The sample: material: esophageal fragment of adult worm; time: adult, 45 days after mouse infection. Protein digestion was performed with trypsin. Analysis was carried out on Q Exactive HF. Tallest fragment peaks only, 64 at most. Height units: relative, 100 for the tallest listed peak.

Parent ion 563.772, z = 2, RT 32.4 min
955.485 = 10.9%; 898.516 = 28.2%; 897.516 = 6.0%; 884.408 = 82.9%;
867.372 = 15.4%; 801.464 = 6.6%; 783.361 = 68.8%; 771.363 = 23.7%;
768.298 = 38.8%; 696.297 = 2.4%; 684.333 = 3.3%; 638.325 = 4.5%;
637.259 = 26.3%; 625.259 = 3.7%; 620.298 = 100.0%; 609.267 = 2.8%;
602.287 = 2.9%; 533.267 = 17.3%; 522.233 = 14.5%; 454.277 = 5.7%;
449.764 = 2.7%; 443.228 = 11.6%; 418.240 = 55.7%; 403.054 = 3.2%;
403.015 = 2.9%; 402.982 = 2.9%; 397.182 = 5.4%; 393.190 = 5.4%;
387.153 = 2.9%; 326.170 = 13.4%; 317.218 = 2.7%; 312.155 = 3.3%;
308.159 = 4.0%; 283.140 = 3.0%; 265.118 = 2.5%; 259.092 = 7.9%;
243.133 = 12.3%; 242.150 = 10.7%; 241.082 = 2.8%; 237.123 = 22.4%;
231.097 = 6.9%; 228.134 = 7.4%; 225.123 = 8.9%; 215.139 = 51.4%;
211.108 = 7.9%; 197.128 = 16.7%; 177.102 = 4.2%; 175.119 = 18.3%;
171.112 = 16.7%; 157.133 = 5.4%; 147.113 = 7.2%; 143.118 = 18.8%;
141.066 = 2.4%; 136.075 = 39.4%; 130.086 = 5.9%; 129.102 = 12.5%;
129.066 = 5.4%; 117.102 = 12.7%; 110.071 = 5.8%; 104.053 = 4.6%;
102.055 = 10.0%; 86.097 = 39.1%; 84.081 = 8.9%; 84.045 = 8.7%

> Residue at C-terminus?
Arginine, i.e. R.

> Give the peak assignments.
| m/z | ion |
|---|---|
| 175.119 | y1 |
| 418.240 | y4 |
| 533.267 | y5 |
| 620.298 | y6 |
| 783.361 | y7 |
| 884.408 | y8 |
| 243.133 | b2 |
| 602.287 | y6-18 |
| 225.123 | b2-18 |
| 326.170 | b3-18 |
| 102.055 | a1 |
| 215.139 | a2 |
| 237.123 | int TY-28 |
| 265.118 | int TY |
| 84.045 | imm. E-18 |
| 86.097 | imm. L/I |
| 136.075 | imm. Y |

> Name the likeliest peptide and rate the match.
ELTYSDSGVR (99%)
Probable second peptide in the scan: GLALSDDHGIK (2+), giving y1 147.113, b2 171.112, b3 242.150, y3 317.218, y4 454.277, y6 684.333, y7 771.363, y9 955.485